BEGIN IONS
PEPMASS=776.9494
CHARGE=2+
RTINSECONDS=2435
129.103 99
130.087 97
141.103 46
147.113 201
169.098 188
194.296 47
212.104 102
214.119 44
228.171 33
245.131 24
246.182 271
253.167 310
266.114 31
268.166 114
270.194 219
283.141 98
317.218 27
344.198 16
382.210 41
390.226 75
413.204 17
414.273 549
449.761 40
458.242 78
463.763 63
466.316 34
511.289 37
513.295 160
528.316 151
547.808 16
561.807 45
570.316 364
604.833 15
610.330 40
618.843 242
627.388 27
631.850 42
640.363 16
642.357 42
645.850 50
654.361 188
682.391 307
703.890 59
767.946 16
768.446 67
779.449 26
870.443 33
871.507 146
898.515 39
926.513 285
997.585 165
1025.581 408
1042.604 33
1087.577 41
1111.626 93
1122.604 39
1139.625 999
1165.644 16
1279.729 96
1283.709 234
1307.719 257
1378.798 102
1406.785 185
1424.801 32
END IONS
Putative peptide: IRPVSQ(+0.98)PFVNPAVK
How sure: 0.99
Close rivals: none in contention
Mods: deamidation on Q6
Protein's organism: Homo sapiens
Order not shown by the fragments: I1-R2, P3-V4, S5-Q6
Annotation: y(1)-18 (129.103) | y(1)-17 (130.087) | int PA-28 (141.103) | y(1) (147.113) | int PA (169.098) | int NP (212.104) | int VN (214.119) | y(2)-18 (228.171) | int PF (245.131) | y(2) (246.182) | b(2)-17 (253.167) | int PAV (268.166) | b(2) (270.194) | int NPA (283.141) | y(3) (317.218) | int PFV (344.198) | int VNPA (382.210) | b(7)^2 (390.226) | int PVSQ(+0.98) (413.204) | y(4) (414.273) | int PFVN (458.242) | b(8)^2 (463.763) | b(4) (466.316) | y(5)-17 (511.289) | b(9)^2 (513.295) | y(5) (528.316) | b(10)-17^2 (561.807) | b(10)^2 (570.316) | b(11)-17^2 (610.330) | b(11)^2 (618.843) | y(6) (627.388) | y(12)^2 (642.357) | b(12)-17^2 (645.850) | b(12)^2 (654.361) | b(6) (682.391) | b(13)^2 (703.890) | parent-18^2 (767.946) | b(7) (779.449) | y(8) (871.507) | a(8) (898.515) | b(8) (926.513) | a(9) (997.585) | b(9) (1025.581) | y(10) (1087.577) | a(10) (1111.626) | b(10)-17 (1122.604) | b(10) (1139.625) | a(12) (1279.729) | y(12) (1283.709) | b(12) (1307.719) | a(13) (1378.798) | b(13) (1406.785)

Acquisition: The sample was prepared from Homo sapiens. Protein digestion was performed with trypsin. Fragment ions were generated by HCD.